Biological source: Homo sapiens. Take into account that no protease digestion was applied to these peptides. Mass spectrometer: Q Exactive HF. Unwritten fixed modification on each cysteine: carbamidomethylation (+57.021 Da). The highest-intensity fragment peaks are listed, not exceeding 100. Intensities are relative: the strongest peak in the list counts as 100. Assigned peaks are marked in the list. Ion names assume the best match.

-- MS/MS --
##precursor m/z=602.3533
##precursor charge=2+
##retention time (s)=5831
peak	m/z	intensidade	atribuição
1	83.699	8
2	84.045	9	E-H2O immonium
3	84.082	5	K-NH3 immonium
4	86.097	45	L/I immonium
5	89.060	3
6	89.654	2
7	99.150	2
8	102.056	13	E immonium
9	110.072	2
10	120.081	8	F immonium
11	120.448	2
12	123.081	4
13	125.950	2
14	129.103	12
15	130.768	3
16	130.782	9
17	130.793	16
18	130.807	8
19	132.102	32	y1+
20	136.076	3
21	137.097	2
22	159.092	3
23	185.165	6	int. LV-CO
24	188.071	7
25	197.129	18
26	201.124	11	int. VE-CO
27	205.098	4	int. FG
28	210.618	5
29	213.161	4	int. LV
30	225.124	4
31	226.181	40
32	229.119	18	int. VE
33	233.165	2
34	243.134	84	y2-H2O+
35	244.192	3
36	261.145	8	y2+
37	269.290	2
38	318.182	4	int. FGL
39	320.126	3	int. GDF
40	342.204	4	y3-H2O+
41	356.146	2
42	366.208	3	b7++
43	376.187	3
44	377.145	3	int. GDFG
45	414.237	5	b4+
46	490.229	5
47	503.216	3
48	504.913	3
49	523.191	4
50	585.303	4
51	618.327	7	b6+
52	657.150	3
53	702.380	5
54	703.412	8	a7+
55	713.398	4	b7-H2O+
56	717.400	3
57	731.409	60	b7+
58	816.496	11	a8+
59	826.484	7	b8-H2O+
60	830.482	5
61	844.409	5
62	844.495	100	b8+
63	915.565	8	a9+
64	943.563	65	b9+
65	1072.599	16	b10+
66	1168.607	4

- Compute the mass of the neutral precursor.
  Neutral mass = 2 × (m/z − 1.00728) = 1202.692 Da.

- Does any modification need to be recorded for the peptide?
  No, none.

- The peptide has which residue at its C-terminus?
  Leucine or isoleucine (L/I).

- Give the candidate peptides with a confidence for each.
  KLGDFGLLVEL, probability 99%

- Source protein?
  Membrane-associated tyrosine- and threonine-specific cdc2-inhibitory kinase (PKMYT1, Q99640), residues 248 to 258.

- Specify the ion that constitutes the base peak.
  m/z 844.495 is b8+: the first 8 residues (KLGDFGLL), charge 1+.